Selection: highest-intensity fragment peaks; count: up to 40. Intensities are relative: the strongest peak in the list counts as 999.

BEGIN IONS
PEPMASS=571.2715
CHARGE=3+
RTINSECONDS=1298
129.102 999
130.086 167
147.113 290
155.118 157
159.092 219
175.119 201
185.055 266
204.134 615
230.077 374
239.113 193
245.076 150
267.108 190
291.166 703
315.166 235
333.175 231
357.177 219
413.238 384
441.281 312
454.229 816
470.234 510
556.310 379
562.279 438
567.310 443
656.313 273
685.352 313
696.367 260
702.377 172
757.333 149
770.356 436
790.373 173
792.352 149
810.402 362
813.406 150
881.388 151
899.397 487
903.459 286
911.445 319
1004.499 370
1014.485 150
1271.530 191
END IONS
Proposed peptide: KAAGIDEQENWHEGK
Probability correct: 0.99
Mods: none
Formula: C73H110N22O26
Calculated mass: 1710.7962 Da
Protein's organism: Homo sapiens
Peak assignments: {"129.102": "y1-H2O", "204.134": "y2", "470.234": "y4", "899.397": "y7", "770.356": "y6", "556.310": "b6", "685.352": "b7", "441.281": "b5", "147.113": "y1", "656.313": "y5", "315.166": "y3-H2O", "333.175": "y3", "357.177": "internal AGID", "159.092": "imm. W", "1271.530": "y10", "130.086": "y1-NH3", "881.388": "y7-H2O", "813.406": "b8", "792.352": "y14^2"}

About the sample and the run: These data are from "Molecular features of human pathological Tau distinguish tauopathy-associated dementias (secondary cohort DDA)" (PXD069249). Taxonomy: Homo sapiens. Sample conditions: material: brain tissue, Brodmann area 39; extract: sarkosyl-insoluble fraction; clinical group: progressive supranuclear palsy. Cleaved with trypsin. MS instrument: Q Exactive HF | fragmentation: HCD.